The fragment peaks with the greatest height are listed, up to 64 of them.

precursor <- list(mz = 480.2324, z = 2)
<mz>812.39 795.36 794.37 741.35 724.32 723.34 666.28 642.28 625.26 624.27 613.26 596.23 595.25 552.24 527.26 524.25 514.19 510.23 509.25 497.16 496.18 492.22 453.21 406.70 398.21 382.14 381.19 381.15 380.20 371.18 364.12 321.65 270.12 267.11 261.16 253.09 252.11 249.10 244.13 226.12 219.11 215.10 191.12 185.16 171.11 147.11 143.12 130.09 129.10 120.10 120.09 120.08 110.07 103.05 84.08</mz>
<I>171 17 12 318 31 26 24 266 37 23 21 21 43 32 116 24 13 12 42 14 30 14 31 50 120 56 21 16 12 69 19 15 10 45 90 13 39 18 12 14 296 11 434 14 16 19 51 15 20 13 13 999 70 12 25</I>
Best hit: FAVDEHNK
Assignment confidence: confident
Modified residues: none
Elemental formula: C42H62N12O14
Precursor mass error: -0.6 ppm
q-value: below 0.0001
Observed mass: 958.450 Da
Order taken from the database: none
Explained peaks: 147.11 y1, 261.16 y2, 398.21 y3, 527.26 y4, 642.28 y5, 321.65 y5^2+, 741.35 y6, 371.18 y6^2+, 812.39 y7, 406.70 y7^2+, 219.11 b2, 129.10 y1-H2O, 130.09 y1-NH3, 244.13 y2-NH3, 380.20 y3-H2O, 381.19 y3-NH3, 509.25 y4-H2O, 510.23 y4-NH3, 624.27 y5-H2O, 625.26 y5-NH3, 723.34 y6-H2O, 724.32 y6-NH3, 794.37 y7-H2O, 795.36 y7-NH3, 191.12 a2, 143.12 int AV-CO, 171.11 int AV, 215.10 int VD, 249.10 int EH-H2O, 252.11 int HN, 267.11 int EH, 364.12 int DEH-H2O, 381.15 int EHN, 382.14 int DEH, 496.18 int DEHN, 84.08 imm K-NH3, 110.07 imm H, 120.08 imm F

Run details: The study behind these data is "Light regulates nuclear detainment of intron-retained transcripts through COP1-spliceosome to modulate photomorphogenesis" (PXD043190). The sample was prepared from Arabidopsis thaliana. Sample conditions: genotype: DCS2 overexpression (YFP tag); treatment: immunoprecipitation bait DCS2 (YFP tag). The proteins underwent trypsin digestion. Spectra from Orbitrap Fusion, fragmentation method HCD.